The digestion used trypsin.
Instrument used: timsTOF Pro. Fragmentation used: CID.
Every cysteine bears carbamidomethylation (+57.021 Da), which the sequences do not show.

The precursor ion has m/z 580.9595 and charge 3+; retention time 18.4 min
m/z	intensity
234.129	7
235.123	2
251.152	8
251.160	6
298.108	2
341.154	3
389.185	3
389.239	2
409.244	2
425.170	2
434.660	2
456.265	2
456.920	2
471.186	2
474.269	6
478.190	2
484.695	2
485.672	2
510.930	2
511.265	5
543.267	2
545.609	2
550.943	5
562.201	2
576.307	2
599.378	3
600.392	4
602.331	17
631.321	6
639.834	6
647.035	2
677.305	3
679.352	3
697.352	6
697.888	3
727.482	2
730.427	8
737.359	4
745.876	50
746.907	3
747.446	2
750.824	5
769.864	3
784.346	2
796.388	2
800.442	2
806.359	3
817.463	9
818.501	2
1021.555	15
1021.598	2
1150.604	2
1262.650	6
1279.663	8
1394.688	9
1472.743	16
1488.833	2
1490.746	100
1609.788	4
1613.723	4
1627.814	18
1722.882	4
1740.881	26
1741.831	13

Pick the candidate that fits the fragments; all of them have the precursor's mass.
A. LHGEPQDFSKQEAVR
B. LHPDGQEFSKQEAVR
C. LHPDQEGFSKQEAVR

C
Matched b and y ions by option: 9 for A, 11 for B and 13 for C.

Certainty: very high
Ions assigned:
* 235.123 = int(HP)
* 251.152 = b2
* 389.185 = b7 2+
* 456.265 = y4-H2O
* 474.269 = y4
* 602.331 = y5
* 631.321 = y11-NH3 2+
* 639.834 = y11 2+
* 697.352 = y12 2+
* 730.427 = y6
* 737.359 = y13-NH3 2+
* 745.876 = y13 2+
* 800.442 = y7-NH3
* 817.463 = y7
* 1021.555 = y9
* 1150.604 = y10
* 1472.743 = y13-H2O
* 1490.746 = y13
* 1609.788 = y14-H2O
* 1627.814 = y14
* 1740.881 = parent